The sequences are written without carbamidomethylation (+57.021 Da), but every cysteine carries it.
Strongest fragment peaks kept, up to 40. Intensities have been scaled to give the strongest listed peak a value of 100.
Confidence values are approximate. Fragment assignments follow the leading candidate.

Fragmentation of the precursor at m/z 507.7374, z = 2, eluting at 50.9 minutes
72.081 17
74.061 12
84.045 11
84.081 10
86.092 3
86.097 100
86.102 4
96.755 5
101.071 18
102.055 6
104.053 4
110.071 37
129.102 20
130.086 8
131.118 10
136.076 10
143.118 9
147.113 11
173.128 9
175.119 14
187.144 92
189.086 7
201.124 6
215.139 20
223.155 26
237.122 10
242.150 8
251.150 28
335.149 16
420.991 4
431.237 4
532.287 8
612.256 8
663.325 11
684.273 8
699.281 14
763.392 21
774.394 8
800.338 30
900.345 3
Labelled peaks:
ion	m/z
y_1	175.119
y_4	612.256
y_6	800.338
b_2	215.139
a_1	74.061
a_2	187.144
internal-TS	189.086
imm(L/I)	86.097
imm(Y)	136.076
Candidate peptides:
  TLTSCYNR (0.99)
Monoisotopic mass: 1013.4600 Da; Explained intensity: 45%; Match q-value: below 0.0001; Protein match: Macro domain-containing protein (TRIADDRAFT_27195, B3RZ54); Order not fixed by the main ion series: T1-L2, T3-S4, C5-N7

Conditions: The biological source of the sample is Trichoplax sp. H2. Conditions of this sample: material: whole animals. Cleaved with trypsin. Run on Q Exactive, fragmented with HCD.